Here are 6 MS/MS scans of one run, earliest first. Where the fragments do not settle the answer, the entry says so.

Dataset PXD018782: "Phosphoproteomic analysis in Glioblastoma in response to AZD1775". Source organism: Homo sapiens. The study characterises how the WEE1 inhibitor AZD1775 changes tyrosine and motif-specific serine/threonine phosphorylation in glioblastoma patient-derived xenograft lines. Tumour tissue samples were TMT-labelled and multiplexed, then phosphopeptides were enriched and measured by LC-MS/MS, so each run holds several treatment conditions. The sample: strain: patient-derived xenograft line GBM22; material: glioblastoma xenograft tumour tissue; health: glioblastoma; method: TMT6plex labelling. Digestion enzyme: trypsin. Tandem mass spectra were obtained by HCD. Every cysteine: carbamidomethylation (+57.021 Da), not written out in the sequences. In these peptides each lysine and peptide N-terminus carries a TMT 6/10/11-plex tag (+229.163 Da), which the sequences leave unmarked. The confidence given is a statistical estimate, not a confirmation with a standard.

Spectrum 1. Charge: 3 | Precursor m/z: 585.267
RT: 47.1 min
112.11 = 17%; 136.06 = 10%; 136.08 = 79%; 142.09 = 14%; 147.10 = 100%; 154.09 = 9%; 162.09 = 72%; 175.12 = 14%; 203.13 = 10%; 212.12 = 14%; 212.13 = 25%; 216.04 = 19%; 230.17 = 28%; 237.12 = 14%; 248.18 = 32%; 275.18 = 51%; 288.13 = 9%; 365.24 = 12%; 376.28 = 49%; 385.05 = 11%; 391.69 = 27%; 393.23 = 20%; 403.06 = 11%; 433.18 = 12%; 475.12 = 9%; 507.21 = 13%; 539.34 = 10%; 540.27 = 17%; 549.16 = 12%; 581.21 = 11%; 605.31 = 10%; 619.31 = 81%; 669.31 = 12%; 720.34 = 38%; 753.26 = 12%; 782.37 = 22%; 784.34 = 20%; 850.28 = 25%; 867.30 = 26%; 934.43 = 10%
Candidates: {"YM[Oxidation]EDSTYY[Phospho]K": "95%"}
Matched intensity: 44%
Bonds covered: 7 of 8
From protein: Focal adhesion kinase 1 (PTK2, Q05397)
Precursor neutral mass: 1752.779 Da
Fragment matches: 136.08 imm(Y); 216.04 imm(Y(ph)); 230.17 tag ion; 365.24 a1; 376.28 y1; 391.69 y3^2; 393.23 b1; 540.27 b2; 605.31 b3-CH4SO; 619.31 y2; 669.31 b3; 720.34 b4-CH4SO; 782.37 y3; 784.34 b4

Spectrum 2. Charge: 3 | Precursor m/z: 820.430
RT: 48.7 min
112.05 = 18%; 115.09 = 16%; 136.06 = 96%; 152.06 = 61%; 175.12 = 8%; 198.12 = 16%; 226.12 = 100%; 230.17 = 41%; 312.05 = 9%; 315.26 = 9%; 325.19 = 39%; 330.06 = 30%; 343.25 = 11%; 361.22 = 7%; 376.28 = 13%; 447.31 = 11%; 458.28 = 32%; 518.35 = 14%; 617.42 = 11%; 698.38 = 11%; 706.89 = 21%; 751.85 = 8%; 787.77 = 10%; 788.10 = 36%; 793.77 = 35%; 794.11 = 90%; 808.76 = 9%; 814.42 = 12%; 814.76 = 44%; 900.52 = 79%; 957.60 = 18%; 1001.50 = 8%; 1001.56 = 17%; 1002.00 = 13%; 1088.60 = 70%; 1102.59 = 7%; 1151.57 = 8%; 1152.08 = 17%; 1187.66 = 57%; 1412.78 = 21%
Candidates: {"LDTASSNGY[Phospho]QRPGSVVAAK": "70%", "LDT[Phospho]ASSNGYQRPGSVVAAK": "10%", "LDTAS[Phospho]SNGYQRPGSVVAAK": "5%", "none of these": "15%"}
From protein: Rho GTPase-activating protein 42 (ARHGAP42, A6NI28)
Precursor neutral mass: 2458.268 Da
Fragment matches (top candidate): 230.17 tag ion; 315.26 a1; 343.25 b1; 376.28 y1; 447.31 y2; 458.28 b2; 518.35 y3; 617.42 y4; 751.85 b11^2; 787.77 p-H3PO4^3; 814.42 p-H2O^3; 814.76 p-NH3^3; 957.60 y8; 1001.50 y17^2; 1002.00 y17^2 iso1

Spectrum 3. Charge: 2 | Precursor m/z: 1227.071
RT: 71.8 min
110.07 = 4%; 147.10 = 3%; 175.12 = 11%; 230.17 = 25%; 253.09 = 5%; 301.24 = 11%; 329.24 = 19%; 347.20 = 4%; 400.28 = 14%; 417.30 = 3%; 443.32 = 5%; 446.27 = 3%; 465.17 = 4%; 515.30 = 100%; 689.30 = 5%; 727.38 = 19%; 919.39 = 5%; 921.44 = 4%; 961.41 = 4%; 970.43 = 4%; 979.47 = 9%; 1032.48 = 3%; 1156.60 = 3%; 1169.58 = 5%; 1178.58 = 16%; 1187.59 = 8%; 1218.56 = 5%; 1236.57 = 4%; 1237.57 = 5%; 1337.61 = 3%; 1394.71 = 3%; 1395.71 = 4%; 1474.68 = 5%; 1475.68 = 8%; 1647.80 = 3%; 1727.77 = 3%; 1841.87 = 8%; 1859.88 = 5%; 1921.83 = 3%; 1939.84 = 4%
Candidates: {"VADPDHDHTGFLTEY[Phospho]VATR": "99%"}
Matched intensity: 77%
Bonds covered: 13 of 18
From protein: Mitogen-activated protein kinase 1 (MAPK1, P28482)
Precursor neutral mass: 2452.127 Da
Fragment matches: 110.07 imm(H); 175.12 y1; 230.17 tag ion; 253.09 internal DH; 301.24 a1; 329.24 b1; 347.20 y3; 400.28 b2; 446.27 y4; 465.17 internal DPDH; 515.30 b3; 689.30 y5; 727.38 b5; 919.39 y7; 961.41 y16-NH3^2; 979.47 b7; 1032.48 y8; 1218.56 p-NH3^2; 1236.57 y10; 1237.57 y10 iso1; 1337.61 y11; 1474.68 y12; 1475.68 y12 iso1

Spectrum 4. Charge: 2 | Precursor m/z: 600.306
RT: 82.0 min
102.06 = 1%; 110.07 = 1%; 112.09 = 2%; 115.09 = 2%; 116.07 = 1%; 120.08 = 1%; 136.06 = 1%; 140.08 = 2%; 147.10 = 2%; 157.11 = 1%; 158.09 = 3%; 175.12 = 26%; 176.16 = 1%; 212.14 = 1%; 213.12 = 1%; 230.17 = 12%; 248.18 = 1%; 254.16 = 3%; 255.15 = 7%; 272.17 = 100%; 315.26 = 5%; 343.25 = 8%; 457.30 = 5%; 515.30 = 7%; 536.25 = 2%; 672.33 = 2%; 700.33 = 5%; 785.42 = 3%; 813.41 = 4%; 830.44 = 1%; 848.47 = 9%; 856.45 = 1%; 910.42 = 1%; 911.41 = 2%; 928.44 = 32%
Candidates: {"LNY[Phospho]LDPR": "99%"}
Matched intensity: 85%
Bonds covered: 6 of 6
Precursor neutral mass: 1198.597 Da
Fragment matches: 112.09 imm(R-NH3); 157.11 y1-H2O; 158.09 y1-NH3; 175.12 y1; 230.17 tag ion; 254.16 y2-H2O; 255.15 y2-NH3; 272.17 y2; 315.26 a1; 343.25 b1; 457.30 b2; 672.33 a3; 700.33 b3; 785.42 a4; 813.41 b4; 910.42 b5-H2O; 911.41 b5-NH3; 928.44 b5

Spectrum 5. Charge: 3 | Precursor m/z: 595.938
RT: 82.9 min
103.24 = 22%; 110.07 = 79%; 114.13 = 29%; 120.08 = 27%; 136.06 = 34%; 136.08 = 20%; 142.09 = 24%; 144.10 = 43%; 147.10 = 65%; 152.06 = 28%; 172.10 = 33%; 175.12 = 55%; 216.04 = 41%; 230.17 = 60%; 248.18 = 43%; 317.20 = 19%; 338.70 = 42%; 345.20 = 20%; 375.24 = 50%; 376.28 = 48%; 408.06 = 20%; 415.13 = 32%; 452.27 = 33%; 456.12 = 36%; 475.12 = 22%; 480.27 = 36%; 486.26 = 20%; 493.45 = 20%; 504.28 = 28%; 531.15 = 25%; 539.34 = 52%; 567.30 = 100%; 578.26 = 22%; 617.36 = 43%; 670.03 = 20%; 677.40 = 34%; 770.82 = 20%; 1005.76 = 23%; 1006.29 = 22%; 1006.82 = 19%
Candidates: {"SYSPY[Phospho]DM[Oxidation]LESIR": "99%"}
Matched intensity: 38%
Bonds covered: 7 of 11
Precursor neutral mass: 1784.792 Da
Fragment matches: 136.08 imm(Y); 175.12 y1; 216.04 imm(Y(ph)); 230.17 tag ion; 317.20 b1; 375.24 y3; 452.27 a2; 456.12 internal PY[Phospho]D; 480.27 b2; 486.26 y4-H2O; 504.28 y4; 567.30 b3; 617.36 y5

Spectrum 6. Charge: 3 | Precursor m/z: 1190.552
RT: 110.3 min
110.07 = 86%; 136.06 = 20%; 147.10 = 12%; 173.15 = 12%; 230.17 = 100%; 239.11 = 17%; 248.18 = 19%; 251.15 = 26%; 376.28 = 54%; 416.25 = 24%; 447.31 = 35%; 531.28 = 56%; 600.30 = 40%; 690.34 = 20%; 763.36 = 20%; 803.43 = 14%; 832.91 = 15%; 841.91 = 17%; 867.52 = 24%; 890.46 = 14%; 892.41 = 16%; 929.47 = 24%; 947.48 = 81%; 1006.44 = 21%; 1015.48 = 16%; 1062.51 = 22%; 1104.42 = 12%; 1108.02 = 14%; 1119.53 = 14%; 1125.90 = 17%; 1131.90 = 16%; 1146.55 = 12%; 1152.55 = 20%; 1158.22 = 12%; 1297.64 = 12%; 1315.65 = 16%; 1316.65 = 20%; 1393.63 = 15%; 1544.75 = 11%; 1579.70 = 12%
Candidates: {"WDS[Phospho]YENLSADGEVLHTQGPVDGSLY[Phospho]AK": "99%"}
Matched intensity: 75%
Bonds covered: 12 of 26
From protein: Tensin-3 (TNS3, Q68CZ2)
Precursor neutral mass: 3568.634 Da
Fragment matches: 110.07 imm(H); 230.17 tag ion; 239.11 internal HT; 251.15 internal LH; 376.28 y1; 416.25 b1; 447.31 y2; 531.28 b2; 600.30 b3-H3PO4; 690.34 y3; 763.36 b4-H3PO4; 803.43 y4; 890.46 y5; 892.41 b5-H3PO4; 929.47 y6-H2O; 947.48 y6; 1006.44 b6-H3PO4; 1062.51 y7; 1104.42 b6; 1119.53 b7-H3PO4; 1297.64 y10-H2O; 1315.65 y10; 1316.65 y10 iso1; 1544.75 y12